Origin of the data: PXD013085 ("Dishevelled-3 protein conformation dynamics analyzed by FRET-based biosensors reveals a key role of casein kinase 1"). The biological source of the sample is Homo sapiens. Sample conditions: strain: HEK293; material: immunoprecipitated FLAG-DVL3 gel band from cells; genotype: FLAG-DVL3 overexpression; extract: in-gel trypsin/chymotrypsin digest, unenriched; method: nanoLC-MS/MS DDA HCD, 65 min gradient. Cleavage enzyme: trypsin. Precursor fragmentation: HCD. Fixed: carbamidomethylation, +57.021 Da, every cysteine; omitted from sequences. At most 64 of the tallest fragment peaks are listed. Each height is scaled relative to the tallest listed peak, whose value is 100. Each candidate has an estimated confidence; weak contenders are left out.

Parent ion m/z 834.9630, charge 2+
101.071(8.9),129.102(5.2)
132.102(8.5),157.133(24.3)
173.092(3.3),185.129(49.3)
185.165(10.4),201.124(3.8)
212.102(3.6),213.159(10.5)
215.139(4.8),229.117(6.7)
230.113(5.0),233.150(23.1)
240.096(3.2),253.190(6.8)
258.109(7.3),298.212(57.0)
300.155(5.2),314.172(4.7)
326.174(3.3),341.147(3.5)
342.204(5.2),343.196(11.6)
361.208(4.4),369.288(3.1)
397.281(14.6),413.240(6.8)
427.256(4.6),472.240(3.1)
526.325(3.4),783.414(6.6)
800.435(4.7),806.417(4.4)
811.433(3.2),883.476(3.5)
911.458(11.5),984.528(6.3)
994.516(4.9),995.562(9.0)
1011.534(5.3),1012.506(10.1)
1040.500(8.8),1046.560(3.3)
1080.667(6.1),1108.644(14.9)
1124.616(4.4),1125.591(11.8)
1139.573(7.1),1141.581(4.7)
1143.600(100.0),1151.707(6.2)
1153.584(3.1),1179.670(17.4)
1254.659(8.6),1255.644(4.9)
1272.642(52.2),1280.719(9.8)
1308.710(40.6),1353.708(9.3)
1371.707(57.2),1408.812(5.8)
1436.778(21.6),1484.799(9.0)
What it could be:
1) ALIVEPSRELAEQTL, probability 99%
Molecular formula: C73H125N19O25 | Error: +1.2 ppm | Bonds covered: 11 of 14 | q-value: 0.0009 | Neutral mass: 1667.911 Da | Termini: one end was not made by the enzyme
Fragment matches:
ion	m/z
immonium Q	101.07
y1	132.10
a2	157.13
b2	185.13
int(IV-CO)	185.17
int(VE-CO)	201.12
int(QT-H2O)	212.10
int(IV)	213.16
y2-H2O	215.14
int(VE)	229.12
int(QT)	230.11
y2	233.15
int(EQ-H2O)	240.10
int(EQ)	258.11
b3	298.21
int(ELA)	314.17
int(IVE)	342.20
y3-H2O	343.20
y3	361.21
a4	369.29
b4	397.28
y4-H2O	472.24
b5	526.33
b9	995.56
y9	1046.56
b10	1108.64
y10-H2O	1125.59
y10	1143.60
b11	1179.67
y11	1272.64
a12	1280.72
b12	1308.71
y12-H2O	1353.71
y12	1371.71
b13	1436.78
y13	1484.80